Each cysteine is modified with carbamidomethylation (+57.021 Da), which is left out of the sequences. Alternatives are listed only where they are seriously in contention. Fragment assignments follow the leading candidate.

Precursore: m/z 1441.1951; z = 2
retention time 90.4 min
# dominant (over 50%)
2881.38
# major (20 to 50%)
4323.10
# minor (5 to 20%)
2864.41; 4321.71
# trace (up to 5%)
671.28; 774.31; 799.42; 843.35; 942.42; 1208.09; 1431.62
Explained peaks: {"y5": 671.28, "y7": 843.35, "y8": 942.42, "b7": 799.42}
Best candidate: NLCANLLSGPALLSCQNLVATDSFM[Oxidation]R
Estimated confidence: 60%
Neutral mass: 2880.376 Da

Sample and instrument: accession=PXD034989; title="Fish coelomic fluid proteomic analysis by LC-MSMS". The digestion used trypsin. Instrument = timsTOF Pro.